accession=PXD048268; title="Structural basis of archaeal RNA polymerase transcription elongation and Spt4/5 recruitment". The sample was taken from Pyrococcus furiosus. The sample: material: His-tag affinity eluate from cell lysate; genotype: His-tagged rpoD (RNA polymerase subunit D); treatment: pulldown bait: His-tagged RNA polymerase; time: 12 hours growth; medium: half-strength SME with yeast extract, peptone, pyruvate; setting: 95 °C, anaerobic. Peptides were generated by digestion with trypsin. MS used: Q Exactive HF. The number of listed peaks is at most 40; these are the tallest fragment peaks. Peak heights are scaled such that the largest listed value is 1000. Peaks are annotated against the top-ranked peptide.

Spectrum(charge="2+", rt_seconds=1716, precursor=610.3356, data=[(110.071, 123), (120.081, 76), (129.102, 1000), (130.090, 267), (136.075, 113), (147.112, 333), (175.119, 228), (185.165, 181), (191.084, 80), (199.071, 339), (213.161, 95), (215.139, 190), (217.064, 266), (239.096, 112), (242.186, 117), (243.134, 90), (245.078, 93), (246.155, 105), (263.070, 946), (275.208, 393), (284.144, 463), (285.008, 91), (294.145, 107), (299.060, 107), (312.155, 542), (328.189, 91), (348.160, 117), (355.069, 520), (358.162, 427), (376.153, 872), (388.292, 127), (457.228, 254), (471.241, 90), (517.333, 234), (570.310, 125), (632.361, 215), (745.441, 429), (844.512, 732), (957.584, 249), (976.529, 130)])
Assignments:
129.102,y1-H2O
263.070,b2
376.153,b3
844.512,y7
312.155,b3-CH4SO
745.441,y6
358.162,int(IDE)
275.208,y2
199.071,b2-CH4SO
147.112,y1
457.228,int(VIDE)
517.333,y4
632.361,y5
215.139,int(EL-CO)
185.165,int(IV-CO)
388.292,y3
348.160,a3
242.186,int(LK)
213.161,int(IV)
245.078,int(DE)
328.189,int(DIV)
471.241,int(IDEL)
243.134,int(EL)
First choice: M[+15.9949]DIVIDELKK
Conf.: almost certain
PTMs: oxidation on M1
Mass error: +3.0 ppm
Bonds covered: 8 of 9
Precursor neutral mass: 1218.657 Da
Residues whose order the peaks leave open: M1-D2